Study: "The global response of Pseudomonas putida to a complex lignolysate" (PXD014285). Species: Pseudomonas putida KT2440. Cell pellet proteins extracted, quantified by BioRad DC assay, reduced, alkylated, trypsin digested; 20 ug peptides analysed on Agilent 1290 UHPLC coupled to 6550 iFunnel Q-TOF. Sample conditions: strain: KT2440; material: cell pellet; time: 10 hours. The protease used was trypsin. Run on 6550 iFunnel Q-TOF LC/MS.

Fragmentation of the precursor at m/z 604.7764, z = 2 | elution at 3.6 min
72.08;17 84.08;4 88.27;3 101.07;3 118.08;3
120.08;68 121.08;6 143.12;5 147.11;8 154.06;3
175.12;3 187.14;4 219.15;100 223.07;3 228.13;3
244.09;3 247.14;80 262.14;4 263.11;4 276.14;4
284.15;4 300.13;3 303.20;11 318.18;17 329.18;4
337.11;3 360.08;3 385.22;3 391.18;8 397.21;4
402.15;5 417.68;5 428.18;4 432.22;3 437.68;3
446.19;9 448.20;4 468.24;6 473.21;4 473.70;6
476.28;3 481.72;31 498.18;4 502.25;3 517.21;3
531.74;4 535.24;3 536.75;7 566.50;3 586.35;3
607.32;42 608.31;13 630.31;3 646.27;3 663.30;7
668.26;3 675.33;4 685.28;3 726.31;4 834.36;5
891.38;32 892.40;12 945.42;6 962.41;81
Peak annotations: a2 = 219.15 | y10 = 962.41 | b2 = 247.14 | imm. F = 120.08 | y9 = 891.38 | y10++ = 481.72 | imm. V = 72.08 | b3 = 318.18 | y9++ = 446.19 | y1 = 147.11 | y3 = 391.18 | y6 = 663.30 | y8++ = 417.68 | y8 = 834.36 | y4 = 448.20 | y2 = 262.14 | imm. K-NH3 = 84.08 | y9-NH3++ = 437.68 | y6-NH3 = 646.27 | imm. Q = 101.07 | VAG internal = 228.13 | y5 = 535.24 | GNQ internal = 300.13 | b5 = 432.22
Sequence: FVAGGNQSGEDK 99%
Formula: C50H77N15O20
Calculated mass: 1207.5469 Da
Bonds covered: 10 of 11
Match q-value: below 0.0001
Species: Pseudomonas putida